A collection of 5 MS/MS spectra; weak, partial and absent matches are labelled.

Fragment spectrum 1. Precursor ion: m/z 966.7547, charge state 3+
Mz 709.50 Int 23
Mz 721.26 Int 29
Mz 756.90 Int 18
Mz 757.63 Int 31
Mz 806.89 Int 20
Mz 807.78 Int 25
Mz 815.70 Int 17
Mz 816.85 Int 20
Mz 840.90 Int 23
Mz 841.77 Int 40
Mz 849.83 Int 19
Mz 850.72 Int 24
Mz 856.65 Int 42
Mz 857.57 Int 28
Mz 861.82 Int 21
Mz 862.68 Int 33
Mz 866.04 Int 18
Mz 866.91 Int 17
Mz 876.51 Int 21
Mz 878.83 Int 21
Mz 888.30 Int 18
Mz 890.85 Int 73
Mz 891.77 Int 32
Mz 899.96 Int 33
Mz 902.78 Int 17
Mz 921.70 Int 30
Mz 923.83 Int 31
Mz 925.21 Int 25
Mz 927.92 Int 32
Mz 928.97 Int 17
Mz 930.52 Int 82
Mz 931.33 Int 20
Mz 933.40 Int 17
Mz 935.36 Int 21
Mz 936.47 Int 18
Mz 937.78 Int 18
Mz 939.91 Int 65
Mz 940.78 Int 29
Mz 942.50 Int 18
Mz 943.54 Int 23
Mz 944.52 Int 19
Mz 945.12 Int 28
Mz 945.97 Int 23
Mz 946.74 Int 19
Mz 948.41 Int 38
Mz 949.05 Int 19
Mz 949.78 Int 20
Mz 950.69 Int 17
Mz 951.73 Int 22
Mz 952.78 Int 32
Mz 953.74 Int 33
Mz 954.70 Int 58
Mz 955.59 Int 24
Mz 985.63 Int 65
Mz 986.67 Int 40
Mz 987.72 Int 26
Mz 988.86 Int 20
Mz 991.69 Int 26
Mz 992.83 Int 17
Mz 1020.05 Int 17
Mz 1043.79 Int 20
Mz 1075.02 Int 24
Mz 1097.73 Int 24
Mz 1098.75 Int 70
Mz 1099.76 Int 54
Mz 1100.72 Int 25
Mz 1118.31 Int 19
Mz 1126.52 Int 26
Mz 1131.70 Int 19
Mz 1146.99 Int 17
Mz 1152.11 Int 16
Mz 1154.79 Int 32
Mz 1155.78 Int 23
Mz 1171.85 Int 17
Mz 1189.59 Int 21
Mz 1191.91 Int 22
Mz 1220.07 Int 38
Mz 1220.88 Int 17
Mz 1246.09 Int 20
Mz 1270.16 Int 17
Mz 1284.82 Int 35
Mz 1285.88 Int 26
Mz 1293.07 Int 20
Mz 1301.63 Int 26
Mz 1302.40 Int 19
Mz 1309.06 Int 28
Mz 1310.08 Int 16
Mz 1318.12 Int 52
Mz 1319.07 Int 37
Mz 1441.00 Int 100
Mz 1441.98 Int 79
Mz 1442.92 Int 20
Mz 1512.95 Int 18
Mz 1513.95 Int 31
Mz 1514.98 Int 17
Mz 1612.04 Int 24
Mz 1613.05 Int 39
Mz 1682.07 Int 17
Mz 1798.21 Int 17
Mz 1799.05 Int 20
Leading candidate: FFYGPDTYYDN[Deamidated]EVSVLEM[Oxidation]DGQFDK as its M+2 isotope
Probability: 40%
Other possibilities: FFYGPDTYYDNEVSVLEM[Oxidation]DGQFDK as its M+3 isotope (prob. 25%); another sequence or form (prob. 35%)
Observed mass: 2897.242 Da (M+2 peak)
Fragment annotation for the first candidate:
* 1098.75 = y9
* 985.63 = y8
* 1099.76 = y9 13C
* 1318.12 = b22^2+
* 856.65 = y7
* 986.67 = y8 13C
* 841.77 = b14-H2O^2+
* 1220.07 = y21^2+
* 1284.82 = y11
* 953.74 = y16^2+
* 899.96 = b15^2+
* 1154.79 = b9
* 1513.95 = b12
* 857.57 = y7 13C
* 991.69 = b8
* 1285.88 = y11 13C
* 850.72 = b14^2+
* 1155.78 = b9 13C
* 709.50 = y6 or b6-H2O
* 1191.91 = y20^2+
* 1512.95 = y13
* 992.83 = b8 13C
* 1514.98 = b12 13C
* 1171.85 = b20-H2O^2+
* 1152.11 = b19^2+

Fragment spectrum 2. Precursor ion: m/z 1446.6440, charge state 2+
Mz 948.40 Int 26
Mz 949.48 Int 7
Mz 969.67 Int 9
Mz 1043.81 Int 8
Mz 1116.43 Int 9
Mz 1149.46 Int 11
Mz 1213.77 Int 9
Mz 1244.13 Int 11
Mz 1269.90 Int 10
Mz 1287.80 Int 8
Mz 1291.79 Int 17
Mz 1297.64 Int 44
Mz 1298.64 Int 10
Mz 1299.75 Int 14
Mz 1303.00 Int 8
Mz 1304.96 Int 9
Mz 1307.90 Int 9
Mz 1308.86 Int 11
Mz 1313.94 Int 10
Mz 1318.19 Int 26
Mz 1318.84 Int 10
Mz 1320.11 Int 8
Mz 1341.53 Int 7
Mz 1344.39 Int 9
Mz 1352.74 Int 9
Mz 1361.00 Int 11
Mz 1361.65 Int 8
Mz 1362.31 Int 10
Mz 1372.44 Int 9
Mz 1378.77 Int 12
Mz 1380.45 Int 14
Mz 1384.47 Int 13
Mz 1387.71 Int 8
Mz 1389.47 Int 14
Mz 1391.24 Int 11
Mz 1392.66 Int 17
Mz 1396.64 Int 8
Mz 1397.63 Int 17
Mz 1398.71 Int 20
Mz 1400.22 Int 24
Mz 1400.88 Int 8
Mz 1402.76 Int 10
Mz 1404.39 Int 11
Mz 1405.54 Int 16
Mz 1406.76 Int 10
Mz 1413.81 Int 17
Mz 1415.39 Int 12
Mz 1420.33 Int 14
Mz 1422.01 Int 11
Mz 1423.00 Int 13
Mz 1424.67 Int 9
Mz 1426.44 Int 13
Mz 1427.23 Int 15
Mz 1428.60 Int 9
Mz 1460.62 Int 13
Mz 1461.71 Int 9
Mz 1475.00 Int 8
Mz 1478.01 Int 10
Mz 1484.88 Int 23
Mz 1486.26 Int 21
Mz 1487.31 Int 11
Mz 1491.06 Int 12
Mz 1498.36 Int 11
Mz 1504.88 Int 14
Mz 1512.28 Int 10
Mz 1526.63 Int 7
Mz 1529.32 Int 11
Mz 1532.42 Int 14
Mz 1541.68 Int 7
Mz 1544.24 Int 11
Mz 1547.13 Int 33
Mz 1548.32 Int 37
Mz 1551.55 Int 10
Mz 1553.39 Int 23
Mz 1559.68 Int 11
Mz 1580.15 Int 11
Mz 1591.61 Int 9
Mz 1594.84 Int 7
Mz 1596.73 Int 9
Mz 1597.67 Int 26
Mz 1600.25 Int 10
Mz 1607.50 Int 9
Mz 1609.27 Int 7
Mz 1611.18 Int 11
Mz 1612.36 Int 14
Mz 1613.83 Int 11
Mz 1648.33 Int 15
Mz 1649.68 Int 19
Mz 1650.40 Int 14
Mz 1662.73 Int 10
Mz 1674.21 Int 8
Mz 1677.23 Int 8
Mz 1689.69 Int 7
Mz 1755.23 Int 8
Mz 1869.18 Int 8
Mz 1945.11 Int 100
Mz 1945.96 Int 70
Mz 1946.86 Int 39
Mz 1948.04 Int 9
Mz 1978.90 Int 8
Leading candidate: FFYGPDIYYDNEVSVLEMDGQFDK as its M+1 isotope
Probability: 35%
Other possibilities: FFYGPDIYYDN[Deamidated]EVSVLEMDGQFDK (prob. 10%); another sequence or form (prob. 55%)
Observed mass: 2891.273 Da (M+1 peak)
Fragment annotation for the first candidate: none

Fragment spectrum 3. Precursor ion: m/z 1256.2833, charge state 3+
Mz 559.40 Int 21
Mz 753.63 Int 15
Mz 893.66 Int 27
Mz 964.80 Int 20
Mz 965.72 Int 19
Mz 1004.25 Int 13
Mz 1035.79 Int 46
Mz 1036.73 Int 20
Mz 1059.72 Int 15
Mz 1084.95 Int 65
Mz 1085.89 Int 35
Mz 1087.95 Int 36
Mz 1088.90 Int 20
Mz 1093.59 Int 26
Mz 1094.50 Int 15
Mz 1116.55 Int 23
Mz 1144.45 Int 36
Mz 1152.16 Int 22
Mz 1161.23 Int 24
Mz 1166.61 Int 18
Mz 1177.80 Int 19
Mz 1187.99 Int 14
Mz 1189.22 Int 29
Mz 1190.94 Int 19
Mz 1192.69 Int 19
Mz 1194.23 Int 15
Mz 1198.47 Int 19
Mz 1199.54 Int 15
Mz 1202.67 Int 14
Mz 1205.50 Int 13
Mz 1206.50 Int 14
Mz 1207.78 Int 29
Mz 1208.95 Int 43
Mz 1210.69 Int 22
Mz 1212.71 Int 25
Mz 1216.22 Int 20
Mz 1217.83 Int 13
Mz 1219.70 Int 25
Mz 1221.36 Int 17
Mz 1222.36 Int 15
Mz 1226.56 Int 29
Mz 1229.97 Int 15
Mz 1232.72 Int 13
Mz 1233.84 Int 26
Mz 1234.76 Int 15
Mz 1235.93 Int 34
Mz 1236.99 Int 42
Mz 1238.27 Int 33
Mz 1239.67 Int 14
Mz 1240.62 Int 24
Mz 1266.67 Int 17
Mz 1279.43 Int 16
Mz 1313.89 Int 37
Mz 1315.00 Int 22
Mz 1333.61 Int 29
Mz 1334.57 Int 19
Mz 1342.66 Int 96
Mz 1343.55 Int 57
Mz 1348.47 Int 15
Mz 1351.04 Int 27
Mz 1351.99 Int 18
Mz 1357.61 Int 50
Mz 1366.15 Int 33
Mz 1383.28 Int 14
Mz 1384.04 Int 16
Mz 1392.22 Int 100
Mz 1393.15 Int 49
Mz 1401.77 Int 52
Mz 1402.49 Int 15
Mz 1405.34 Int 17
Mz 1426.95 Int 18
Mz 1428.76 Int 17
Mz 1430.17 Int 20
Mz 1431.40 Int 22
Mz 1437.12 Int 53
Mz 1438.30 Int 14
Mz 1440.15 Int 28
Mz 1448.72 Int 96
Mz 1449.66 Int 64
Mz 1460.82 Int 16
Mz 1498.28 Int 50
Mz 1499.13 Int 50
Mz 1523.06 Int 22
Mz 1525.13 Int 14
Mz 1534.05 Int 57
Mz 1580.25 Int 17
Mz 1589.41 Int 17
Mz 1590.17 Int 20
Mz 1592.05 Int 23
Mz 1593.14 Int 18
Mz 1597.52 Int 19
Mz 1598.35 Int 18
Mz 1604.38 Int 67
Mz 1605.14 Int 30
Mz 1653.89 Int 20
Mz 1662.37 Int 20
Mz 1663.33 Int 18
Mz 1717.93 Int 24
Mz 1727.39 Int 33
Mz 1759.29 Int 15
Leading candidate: unknown
Observed mass: 3765.828 Da

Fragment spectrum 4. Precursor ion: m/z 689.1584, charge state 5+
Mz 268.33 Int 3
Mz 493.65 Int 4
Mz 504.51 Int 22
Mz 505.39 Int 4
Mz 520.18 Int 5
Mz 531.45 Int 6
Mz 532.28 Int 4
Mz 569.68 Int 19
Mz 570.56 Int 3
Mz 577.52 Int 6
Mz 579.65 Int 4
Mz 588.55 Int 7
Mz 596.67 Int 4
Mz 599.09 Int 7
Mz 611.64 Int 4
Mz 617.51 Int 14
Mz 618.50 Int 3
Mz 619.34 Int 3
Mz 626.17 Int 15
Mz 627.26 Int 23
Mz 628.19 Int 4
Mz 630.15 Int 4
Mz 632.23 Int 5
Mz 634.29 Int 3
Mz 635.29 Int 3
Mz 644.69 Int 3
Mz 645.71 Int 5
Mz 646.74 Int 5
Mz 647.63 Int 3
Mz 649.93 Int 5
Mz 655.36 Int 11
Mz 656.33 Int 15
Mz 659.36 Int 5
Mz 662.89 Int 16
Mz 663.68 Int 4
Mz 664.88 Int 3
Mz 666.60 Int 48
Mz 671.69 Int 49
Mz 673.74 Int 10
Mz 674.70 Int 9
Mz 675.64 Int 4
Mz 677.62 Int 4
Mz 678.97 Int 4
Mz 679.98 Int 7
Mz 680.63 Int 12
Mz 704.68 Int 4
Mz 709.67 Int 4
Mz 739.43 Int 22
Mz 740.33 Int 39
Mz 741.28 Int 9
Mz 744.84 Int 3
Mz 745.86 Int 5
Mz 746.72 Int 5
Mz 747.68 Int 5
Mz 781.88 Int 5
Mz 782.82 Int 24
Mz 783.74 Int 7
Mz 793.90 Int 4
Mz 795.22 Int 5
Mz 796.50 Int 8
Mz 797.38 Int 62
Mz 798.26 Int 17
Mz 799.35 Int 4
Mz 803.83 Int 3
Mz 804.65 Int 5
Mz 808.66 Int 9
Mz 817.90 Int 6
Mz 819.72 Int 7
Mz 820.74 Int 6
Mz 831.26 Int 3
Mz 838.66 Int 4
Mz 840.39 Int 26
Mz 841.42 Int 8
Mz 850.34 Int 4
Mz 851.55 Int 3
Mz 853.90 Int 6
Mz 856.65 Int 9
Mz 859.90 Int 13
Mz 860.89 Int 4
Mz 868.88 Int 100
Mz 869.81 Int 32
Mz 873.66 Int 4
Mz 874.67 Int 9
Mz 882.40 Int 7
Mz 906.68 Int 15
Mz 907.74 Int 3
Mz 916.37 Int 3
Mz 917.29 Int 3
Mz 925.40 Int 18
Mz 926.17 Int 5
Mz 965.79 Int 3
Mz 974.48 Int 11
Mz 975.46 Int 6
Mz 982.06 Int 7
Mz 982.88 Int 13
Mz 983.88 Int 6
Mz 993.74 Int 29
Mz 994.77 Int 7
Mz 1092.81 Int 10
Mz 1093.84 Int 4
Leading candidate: DPPGVHGVHDAAVLLNLGDSITTDHISPAGSIHK as its M+1 isotope
Probability: 55%
Other possibilities: DPPGVHGVHDAAVLLN[Deamidated]LGDSITTDHISPAGSIHK (prob. 10%); another sequence or form (prob. 35%)
Observed mass: 3440.756 Da (M+1 peak)
Fragment annotation for the first candidate:
* 868.88 = y17^2+
* 797.38 = b16^2+
* 740.33 = b15^2+
* 569.68 = b17^3+
* 925.40 = y18^2+
* 982.88 = b20^2+
* 655.36 = y19^3+
* 796.50 = y8

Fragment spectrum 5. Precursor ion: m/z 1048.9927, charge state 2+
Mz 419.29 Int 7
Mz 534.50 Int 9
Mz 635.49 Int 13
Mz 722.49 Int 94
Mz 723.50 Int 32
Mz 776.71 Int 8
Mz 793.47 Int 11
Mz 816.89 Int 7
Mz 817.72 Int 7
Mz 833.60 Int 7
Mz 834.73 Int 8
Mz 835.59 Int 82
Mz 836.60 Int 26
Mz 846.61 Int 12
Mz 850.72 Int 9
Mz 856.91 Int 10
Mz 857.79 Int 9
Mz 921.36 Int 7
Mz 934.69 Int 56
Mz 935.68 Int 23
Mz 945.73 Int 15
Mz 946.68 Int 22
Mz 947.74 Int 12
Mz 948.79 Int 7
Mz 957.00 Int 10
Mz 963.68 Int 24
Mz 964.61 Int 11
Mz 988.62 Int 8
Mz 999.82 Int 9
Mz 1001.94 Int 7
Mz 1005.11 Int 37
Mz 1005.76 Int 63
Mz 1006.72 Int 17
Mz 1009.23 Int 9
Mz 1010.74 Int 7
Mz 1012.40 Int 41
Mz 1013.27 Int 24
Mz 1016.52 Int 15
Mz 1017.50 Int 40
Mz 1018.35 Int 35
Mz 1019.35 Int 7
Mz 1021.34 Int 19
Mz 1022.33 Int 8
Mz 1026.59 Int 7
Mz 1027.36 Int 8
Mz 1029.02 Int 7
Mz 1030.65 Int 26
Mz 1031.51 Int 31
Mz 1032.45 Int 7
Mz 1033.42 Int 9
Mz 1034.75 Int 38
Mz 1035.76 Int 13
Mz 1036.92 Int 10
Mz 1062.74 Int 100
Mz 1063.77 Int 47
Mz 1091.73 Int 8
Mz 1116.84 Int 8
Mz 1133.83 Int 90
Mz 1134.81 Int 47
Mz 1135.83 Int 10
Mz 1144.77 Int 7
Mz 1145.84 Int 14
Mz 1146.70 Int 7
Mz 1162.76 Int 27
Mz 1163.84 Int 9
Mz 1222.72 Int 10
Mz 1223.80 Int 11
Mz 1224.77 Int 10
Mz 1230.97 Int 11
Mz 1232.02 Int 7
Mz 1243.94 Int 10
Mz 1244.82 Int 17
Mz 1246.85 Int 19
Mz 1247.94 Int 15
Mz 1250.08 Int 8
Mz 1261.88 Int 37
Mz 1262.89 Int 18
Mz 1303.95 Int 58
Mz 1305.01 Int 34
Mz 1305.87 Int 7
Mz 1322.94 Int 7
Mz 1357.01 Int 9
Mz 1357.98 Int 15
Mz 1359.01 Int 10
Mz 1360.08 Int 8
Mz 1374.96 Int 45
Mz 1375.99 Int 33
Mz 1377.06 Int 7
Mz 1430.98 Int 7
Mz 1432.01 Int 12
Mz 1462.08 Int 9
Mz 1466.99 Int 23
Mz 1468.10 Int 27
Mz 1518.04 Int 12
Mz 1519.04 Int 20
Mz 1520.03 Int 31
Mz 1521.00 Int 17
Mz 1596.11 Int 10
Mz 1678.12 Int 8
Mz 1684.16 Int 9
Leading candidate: LANDSEYGLAGAVISTDEDR as its M+1 isotope
Probability: 99%
Other possibilities: n/a
Theoretical neutral mass: 2094.9706 Da
Observed mass: 2095.971 Da (M+1 peak)
Fragment annotation:
* 1062.74 = y10
* 722.49 = y6
* 1133.83 = y11
* 835.59 = y7
* 1005.76 = y9
* 1303.95 = y13
* 934.69 = y8
* 1134.81 = y11 13C
* 1063.77 = y10 13C
* 1374.96 = b14
* 1034.75 = b10
* 1261.88 = b13
* 1305.01 = y13 13C
* 1375.99 = b14 13C
* 723.50 = y6 13C
* 1162.76 = b12
* 836.60 = y7 13C
* 963.68 = b9
* 1466.99 = y14
* 946.68 = b9-NH3
* 1246.85 = y12
* 1262.89 = b13 13C
* 1244.82 = b13-NH3
* 1006.72 = y9 13C
* 1247.94 = y12 13C
* 1357.98 = b14-NH3
* 945.73 = b9-H2O
* 1145.84 = b12-NH3
* 1035.76 = b10 13C
* 635.49 = y5
* 947.74 = b9-NH3 13C
* 964.61 = b9 13C
* 793.47 = b7
* 1359.01 = b14-NH3 13C
* 1596.11 = y15
* 534.50 = y4
* 850.72 = b8
* 1357.01 = b14-H2O
* 1163.84 = b12 13C
* 1462.08 = b15
* 1091.73 = b11
* 988.62 = y9-NH3
* 1678.12 = b17
* 419.29 = y3
* 1146.70 = b12-NH3 13C
* 833.60 = b8-NH3
* 1144.77 = b12-H2O

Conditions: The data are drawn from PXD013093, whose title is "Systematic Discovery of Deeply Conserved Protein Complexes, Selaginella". Derived from Selaginella moellendorffii. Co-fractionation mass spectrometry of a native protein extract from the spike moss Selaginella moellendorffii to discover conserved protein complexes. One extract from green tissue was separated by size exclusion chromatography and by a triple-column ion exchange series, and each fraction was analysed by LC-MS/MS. The digest was prepared with trypsin. Mass spectrometer: Orbitrap Fusion Lumos. Fragments were measured at unit resolution, so match them within 0.5 m/z.